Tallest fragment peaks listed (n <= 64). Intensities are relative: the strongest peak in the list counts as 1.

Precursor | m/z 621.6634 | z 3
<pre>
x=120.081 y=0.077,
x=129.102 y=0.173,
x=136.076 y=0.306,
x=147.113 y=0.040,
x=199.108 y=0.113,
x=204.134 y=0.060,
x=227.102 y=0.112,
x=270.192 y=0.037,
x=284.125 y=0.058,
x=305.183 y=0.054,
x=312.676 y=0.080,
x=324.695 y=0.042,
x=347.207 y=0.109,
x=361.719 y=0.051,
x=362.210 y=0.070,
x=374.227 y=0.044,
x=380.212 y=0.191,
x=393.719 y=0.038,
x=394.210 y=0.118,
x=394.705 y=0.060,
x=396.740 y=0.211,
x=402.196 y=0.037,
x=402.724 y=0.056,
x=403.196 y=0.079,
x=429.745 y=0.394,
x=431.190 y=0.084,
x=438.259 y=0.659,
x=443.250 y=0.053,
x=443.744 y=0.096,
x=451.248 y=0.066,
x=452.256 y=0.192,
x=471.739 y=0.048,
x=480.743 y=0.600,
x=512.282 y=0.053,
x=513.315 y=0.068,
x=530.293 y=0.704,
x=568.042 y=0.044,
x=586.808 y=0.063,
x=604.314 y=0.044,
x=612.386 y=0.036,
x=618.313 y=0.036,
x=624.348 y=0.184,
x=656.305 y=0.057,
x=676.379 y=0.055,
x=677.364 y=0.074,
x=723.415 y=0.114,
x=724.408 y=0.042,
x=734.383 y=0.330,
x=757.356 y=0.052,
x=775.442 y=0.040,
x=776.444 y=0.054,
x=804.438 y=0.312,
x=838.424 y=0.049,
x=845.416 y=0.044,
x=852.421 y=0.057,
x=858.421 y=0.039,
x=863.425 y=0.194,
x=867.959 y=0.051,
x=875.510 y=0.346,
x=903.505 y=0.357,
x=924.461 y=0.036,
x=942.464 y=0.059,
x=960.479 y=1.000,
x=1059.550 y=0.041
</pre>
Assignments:
  147.11 y1 +K
  204.13 y2 +G
  305.18 y3 +T
  530.29 y6 +PGA
  677.36 y7 +F
  734.38 y8 +G
  863.43 y9 +E
  960.48 y10 +P
  480.74 y10^2
  1059.55 y11 +V
  270.19 b2 +LR
  513.32 b4 +KD
  676.38 b5 +Y
  804.44 b6 +Q
  402.72 b6^2
  903.51 b7 +V
  452.26 b7^2
  129.10 y1-H2O
  512.28 y6-H2O
  845.42 y9-H2O
  942.46 y10-H2O
  471.74 y10-H2O^2
  393.72 b6-H2O^2
  394.21 b6-NH3^2
  443.25 b7-H2O^2
  443.74 b7-NH3^2
  776.44 a6
  875.51 a7
  199.11 PE-CO internal
  227.10 PE internal
  284.13 PEG internal
  431.19 PEGF internal
  120.08 immonium F
  136.08 immonium Y
Ranked matches:
* LRKDYQVPEGFPGATGK (confident, 99%)
Elemental formula: C84H131N23O25
Explained intensity: 66%
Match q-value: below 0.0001
Neutral mass: 1861.968 Da
Residues whose order the peaks leave open: L1-R2, K3-D4, P12-A14

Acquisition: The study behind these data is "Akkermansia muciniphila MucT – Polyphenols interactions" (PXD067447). Sample from Akkermansia muciniphila ATCC BAA-835. Cell pellets lysed by sonication in Tris buffer, proteins reduced, alkylated and trypsin digested; peptides analysed by nanoLC-MS/MS on an nLC1000 with an Orbitrap Exploris 480. Experimental condition: strain: MucT (ATCC BAA-835); material: cells; medium: basal medium; treatment: vehicle control; time: 21 h. The proteins underwent trypsin digestion. MS instrument: Orbitrap Exploris 480 | fragmentation: HCD.